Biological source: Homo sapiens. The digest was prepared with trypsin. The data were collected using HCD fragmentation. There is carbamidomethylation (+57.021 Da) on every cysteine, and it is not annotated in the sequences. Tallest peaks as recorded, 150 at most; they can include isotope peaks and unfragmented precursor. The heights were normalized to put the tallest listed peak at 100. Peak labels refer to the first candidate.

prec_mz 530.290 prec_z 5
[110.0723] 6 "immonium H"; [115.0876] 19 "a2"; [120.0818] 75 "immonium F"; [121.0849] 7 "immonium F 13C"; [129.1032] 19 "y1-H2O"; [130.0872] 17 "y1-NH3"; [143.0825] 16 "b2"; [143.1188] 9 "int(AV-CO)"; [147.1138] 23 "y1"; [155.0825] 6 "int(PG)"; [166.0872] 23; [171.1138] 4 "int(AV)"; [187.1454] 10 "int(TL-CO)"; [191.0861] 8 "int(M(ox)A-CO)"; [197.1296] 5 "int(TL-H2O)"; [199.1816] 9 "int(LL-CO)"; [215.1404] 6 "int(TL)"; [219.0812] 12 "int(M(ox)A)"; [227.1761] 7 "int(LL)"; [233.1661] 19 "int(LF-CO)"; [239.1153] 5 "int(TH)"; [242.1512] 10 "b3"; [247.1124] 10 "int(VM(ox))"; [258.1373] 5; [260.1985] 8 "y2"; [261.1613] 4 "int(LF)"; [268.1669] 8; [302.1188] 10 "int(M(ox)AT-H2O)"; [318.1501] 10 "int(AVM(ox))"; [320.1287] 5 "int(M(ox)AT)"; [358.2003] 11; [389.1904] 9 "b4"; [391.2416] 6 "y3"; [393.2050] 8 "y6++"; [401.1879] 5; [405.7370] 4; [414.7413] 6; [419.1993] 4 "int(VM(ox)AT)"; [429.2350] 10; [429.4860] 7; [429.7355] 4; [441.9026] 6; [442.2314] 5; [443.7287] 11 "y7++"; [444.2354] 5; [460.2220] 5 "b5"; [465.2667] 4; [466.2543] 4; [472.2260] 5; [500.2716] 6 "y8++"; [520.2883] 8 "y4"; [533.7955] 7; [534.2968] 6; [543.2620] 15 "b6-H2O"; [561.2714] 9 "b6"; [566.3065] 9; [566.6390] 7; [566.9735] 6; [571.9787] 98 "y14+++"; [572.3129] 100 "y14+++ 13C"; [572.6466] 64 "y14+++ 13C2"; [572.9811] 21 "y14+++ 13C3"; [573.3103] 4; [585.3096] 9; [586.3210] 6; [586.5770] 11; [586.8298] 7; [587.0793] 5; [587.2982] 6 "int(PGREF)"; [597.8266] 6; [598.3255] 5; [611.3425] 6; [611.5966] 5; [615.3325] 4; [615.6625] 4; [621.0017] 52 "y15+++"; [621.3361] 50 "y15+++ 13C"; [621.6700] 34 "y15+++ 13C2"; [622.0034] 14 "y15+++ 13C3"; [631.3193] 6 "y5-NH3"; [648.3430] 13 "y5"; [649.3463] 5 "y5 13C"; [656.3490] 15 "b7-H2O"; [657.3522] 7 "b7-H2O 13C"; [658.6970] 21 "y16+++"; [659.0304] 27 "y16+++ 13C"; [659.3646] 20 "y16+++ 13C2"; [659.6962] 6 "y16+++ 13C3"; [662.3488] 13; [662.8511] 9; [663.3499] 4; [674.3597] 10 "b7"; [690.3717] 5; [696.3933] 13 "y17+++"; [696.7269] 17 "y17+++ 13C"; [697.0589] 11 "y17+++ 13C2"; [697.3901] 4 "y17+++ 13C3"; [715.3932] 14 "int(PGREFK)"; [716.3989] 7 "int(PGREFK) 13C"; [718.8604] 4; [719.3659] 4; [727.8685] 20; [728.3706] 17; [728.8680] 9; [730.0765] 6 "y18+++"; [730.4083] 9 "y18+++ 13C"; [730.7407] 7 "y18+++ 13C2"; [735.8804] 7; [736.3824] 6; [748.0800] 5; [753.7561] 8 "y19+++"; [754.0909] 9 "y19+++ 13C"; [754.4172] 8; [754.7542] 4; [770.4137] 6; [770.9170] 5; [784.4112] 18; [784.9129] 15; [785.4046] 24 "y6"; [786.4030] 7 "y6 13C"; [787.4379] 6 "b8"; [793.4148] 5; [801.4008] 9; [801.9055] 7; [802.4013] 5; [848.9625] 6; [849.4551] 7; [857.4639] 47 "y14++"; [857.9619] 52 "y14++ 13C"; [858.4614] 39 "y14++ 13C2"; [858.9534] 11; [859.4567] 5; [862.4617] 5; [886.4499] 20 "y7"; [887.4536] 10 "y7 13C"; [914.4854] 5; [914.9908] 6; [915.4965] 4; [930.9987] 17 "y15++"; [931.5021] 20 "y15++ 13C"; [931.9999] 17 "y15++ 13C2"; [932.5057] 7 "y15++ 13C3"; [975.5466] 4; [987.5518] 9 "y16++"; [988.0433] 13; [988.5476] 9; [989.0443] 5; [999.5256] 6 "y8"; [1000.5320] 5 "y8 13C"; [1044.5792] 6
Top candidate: AAVM(ox)ATLLFPGREFKITHQEMIK [near certain, 99%]
Modifications: oxidation on M4
Calculated mass: 2646.4026 Da
Bond coverage: 16 of 22
Organism: Homo sapiens